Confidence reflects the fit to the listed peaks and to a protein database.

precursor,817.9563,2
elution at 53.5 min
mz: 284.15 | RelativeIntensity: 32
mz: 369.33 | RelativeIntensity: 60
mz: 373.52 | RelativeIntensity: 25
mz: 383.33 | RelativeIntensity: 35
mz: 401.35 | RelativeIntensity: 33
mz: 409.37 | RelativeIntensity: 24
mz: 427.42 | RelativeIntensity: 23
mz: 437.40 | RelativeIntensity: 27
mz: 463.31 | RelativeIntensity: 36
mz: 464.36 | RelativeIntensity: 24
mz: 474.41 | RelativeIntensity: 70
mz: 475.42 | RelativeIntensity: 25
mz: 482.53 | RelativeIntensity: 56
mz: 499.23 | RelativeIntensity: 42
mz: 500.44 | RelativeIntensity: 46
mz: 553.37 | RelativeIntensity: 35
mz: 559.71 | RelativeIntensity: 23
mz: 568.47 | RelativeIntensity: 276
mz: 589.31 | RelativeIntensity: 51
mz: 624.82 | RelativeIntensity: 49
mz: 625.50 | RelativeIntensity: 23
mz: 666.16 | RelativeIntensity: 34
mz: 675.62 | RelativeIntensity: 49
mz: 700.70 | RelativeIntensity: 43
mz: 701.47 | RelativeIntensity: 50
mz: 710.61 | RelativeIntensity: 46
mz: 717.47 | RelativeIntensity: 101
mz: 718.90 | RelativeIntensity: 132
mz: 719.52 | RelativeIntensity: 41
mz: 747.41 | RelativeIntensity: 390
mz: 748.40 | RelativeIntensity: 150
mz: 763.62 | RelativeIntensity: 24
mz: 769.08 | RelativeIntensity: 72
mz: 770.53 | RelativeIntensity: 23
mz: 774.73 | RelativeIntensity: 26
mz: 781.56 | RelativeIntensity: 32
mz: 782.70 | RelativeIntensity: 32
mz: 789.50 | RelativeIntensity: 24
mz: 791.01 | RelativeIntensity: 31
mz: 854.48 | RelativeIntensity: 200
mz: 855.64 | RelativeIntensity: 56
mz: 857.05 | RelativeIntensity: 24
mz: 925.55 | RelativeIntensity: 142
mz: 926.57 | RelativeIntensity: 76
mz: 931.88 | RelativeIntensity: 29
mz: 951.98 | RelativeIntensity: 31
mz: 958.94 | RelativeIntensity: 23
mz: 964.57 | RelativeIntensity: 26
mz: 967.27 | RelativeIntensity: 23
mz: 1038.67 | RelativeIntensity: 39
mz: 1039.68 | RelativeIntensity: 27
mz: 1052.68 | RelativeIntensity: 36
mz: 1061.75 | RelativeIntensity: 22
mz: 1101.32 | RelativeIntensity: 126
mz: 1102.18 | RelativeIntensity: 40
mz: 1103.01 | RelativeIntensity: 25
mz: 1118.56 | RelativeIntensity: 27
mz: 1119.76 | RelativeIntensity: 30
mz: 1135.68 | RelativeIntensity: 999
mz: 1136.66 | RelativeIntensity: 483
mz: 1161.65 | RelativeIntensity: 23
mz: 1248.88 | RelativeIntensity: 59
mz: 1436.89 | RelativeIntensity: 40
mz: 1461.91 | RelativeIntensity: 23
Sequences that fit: {"EQEIATFVKDTILK": "99%"}
PTMs: none
Elemental formula: C74H123N17O24
Bond coverage: 6 of 13
Species: Homo sapiens
Observed mass: 1633.898 Da
Termini: one end was not made by the enzyme
Stretches of unproven order: E1-E3, A5-V8, I12-K14
Interpreted peaks: {"369.33": "b3-H2O", "373.52": "y3", "474.41": "y4", "475.42": "y4 iso1", "500.44": "b4", "553.37": "b5-H2O", "568.47": "y10^2", "589.31": "y5", "717.47": "y6", "1135.68": "y10", "1136.66": "y10 iso1", "1161.65": "b10", "1248.88": "y11"}

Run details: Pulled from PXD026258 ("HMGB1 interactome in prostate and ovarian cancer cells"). The sample was sourced from Homo sapiens. Experimental condition: material: cancer cells. The digestion used trypsin. Which instrument and fragmentation? LTQ Orbitrap Velos and CID. Fragment tolerance: 0.5 m/z.